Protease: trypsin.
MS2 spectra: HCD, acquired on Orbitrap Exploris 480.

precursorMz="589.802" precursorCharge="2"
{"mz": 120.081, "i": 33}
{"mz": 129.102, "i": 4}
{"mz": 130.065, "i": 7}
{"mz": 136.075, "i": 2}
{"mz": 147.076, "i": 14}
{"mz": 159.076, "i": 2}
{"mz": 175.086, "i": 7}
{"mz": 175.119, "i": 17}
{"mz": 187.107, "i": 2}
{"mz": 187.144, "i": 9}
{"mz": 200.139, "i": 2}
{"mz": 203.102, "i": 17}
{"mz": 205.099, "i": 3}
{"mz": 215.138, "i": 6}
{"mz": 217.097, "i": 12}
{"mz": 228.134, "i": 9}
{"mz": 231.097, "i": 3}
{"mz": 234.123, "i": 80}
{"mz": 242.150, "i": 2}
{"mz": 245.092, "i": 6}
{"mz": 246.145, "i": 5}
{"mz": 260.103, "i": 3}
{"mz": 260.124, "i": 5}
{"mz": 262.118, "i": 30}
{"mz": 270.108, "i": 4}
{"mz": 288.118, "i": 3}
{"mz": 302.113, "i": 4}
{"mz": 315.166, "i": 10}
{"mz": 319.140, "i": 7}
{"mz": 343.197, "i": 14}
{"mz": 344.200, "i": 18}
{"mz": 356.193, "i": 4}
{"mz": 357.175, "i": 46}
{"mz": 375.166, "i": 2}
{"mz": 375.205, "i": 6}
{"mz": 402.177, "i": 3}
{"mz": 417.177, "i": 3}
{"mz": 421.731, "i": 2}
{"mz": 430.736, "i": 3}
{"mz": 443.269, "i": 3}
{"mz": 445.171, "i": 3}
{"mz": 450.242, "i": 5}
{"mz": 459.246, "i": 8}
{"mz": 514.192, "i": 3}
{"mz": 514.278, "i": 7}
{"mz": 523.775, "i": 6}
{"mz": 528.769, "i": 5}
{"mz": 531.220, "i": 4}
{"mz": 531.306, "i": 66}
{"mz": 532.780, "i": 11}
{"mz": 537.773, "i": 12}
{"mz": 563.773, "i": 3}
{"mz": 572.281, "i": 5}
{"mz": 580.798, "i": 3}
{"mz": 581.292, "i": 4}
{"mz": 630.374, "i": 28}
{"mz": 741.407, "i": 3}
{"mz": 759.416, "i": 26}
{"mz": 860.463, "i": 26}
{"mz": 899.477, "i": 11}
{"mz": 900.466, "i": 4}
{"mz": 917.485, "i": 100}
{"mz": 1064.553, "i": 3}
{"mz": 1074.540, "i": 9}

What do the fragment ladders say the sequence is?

The neutral mass is 1177.589 Da for the 2+ precursor at m/z 589.802.

For the y series, read from the C-terminus and start from water plus a proton (19.018):
y1 175.119: +156.101 = R
y 531.306: +356.187 = an unassigned stretch
y 630.374: +99.068 = V
y 759.416: +129.042 = E
y 860.463: +101.047 = T
y 917.485: +57.022 = G
y 1064.553: +147.068 = F
From the final y ion to the whole peptide (MH+): 114.04 = N

b series from the N-terminal end, starting value H+ (1.007):
b2 262.118: +261.111 = maybe F + N; order not shown
b3 319.140: +57.022 = G

Result: NFGTEV{356.187}R, incomplete where a mass is shown.

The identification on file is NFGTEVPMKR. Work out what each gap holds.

The gap of 356.187 is PMK, calculated 356.188.
Its calculated mass is 1177.591 Da, and the precursor gives 1177.589.

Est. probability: 99%
Identified fragments:
m/z 120.081: imm F
m/z 159.076: int(GT)
m/z 175.119: y1
m/z 203.102: int(TE-CO)
m/z 231.097: int(TE)
m/z 234.123: a2
m/z 245.092: b2-NH3
m/z 262.118: b2
m/z 270.108: int(GTE-H2O)
m/z 288.118: int(GTE)
m/z 302.113: b3-NH3
m/z 319.140: b3
m/z 402.177: b4-H2O
m/z 421.731: y7-H2O++
m/z 430.736: y7++
m/z 450.242: y8-H2O++
m/z 459.246: y8++
m/z 514.278: y4-NH3
m/z 523.775: y9-H2O++
m/z 531.220: b5-H2O
m/z 531.306: y4
m/z 532.780: y9++
m/z 580.798: precursor-H2O++
m/z 581.292: precursor-NH3++
m/z 630.374: y5
m/z 741.407: y6-H2O
m/z 759.416: y6
m/z 860.463: y7
m/z 899.477: y8-H2O
m/z 900.466: y8-NH3
m/z 917.485: y8
m/z 1064.553: y9